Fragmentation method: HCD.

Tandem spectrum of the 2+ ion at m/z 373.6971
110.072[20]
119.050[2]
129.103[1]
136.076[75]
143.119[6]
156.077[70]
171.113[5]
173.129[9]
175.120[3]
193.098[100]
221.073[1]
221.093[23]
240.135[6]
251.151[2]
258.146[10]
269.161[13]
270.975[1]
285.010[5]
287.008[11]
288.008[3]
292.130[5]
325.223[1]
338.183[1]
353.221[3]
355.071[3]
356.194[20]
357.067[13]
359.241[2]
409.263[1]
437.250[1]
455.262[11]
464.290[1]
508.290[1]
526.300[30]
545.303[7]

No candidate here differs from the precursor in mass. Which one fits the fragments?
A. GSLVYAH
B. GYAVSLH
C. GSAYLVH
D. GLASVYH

B. Counting the matched b and y ions gives 2 for A, 7 for B, 1 for C and 2 for D.

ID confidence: very high, 99%
Peak labels:
156.077  y1
269.161  y2
356.194  y3
455.262  y4
526.300  y5
221.093  b2
292.130  b3
251.151  y2-H2O
338.183  y3-H2O
437.250  y4-H2O
508.290  y5-H2O
193.098  a2
143.119  int AV-CO
171.113  int AV
240.135  int AVS-H2O
258.146  int AVS
110.072  immonium H
136.076  immonium Y